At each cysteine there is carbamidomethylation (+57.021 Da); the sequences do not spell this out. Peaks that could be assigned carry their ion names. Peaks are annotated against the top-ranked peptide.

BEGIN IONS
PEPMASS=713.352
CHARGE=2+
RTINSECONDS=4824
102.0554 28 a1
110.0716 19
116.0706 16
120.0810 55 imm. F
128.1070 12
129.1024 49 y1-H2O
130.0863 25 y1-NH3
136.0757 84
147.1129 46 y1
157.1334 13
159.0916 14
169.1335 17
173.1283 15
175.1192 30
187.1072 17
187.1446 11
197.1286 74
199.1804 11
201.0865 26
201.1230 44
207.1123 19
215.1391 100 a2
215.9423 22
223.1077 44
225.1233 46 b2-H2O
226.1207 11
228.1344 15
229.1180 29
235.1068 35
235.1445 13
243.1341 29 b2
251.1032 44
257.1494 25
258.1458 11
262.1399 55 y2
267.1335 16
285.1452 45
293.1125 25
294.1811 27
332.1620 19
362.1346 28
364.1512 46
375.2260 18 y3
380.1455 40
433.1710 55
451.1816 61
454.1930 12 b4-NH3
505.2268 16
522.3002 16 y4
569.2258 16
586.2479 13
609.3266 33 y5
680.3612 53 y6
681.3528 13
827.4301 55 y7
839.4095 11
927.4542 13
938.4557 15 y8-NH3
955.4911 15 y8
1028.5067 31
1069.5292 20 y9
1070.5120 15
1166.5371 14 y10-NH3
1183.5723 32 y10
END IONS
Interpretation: (+42.01)-SLNNQFASFIDK
P(correct): 75%
Not ruled out: something else [25%]

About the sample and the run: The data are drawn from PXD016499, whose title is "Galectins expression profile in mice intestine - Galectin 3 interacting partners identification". This sample is of Mus musculus origin. Jejunum enterocyte lysates (Triton X-100/NP40); lactose-agarose pull-down with on-bead trypsin/LysC digestion, or Gal3-His Ni-NTA pull-down, SDS-PAGE band, in-gel digestion, StageTip desalting; nanoLC-MS/MS on Q Exactive HF-X or Orbitrap Fusion. The sample: strain: C57BL/6; material: jejunum enterocytes. Proteins were subjected to digestion with trypsin. Acquired with HCD fragmentation.